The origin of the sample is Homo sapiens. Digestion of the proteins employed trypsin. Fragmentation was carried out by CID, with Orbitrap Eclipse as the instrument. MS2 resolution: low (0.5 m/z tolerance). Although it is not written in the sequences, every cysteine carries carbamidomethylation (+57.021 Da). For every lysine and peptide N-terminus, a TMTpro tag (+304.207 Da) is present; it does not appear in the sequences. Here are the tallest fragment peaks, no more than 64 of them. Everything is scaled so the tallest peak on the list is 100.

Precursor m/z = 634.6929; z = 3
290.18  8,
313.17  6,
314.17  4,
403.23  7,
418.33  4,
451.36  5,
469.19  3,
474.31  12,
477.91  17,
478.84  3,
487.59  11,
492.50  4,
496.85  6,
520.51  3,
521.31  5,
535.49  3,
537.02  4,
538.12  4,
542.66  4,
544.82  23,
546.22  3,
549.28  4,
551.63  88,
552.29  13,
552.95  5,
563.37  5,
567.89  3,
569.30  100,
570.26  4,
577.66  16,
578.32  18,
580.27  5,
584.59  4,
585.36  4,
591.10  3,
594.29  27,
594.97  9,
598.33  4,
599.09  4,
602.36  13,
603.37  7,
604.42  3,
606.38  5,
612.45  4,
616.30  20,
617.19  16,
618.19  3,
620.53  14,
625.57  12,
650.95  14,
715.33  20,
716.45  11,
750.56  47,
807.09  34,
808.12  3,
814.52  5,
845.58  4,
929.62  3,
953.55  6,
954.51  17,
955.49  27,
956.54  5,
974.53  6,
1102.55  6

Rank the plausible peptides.
1. LQGLEQDVLQAIDR - secure, 99%

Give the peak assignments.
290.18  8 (y2),
313.17  6 (?),
314.17  4 (?),
403.23  7 (y3),
418.33  4 (b1),
451.36  5 (?),
469.19  3 (?),
474.31  12 (y4),
477.91  17 (?),
478.84  3 (?),
487.59  11 (?),
492.50  4 (?),
496.85  6 (?),
520.51  3 (?),
521.31  5 (?),
535.49  3 (?),
537.02  4 (?),
538.12  4 (?),
542.66  4 (?),
544.82  23 (b7++),
546.22  3 (?),
549.28  4 (?),
551.63  88 (?),
552.29  13 (?),
552.95  5 (?),
563.37  5 (?),
567.89  3 (?),
569.30  100 (?),
570.26  4 (?),
577.66  16 (?),
578.32  18 (?),
580.27  5 (?),
584.59  4 (?),
585.36  4 (?),
591.10  3 (?),
594.29  27 (b8++ or y10++),
594.97  9 (?),
598.33  4 (?),
599.09  4 (?),
602.36  13 (y5),
603.37  7 (?),
604.42  3 (?),
606.38  5 (?),
612.45  4 (?),
616.30  20 (?),
617.19  16 (?),
618.19  3 (?),
620.53  14 (?),
625.57  12 (?),
650.95  14 (?),
715.33  20 (y6),
716.45  11 (?),
750.56  47 (b11++),
807.09  34 (b12++),
808.12  3 (?),
814.52  5 (y7),
845.58  4 (b5),
929.62  3 (y8),
953.55  6 (?),
954.51  17 (?),
955.49  27 (b6-H2O),
956.54  5 (?),
974.53  6 (?),
1102.55  6 (?)

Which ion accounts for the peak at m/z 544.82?
What appears at m/z 544.82 is b7++, namely the first 7 residues (LQGLEQD), charge 2+.

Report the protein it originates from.
NCK-interacting protein with SH3 domain (NCKIPSD, Q9NZQ3), residues 56 to 69.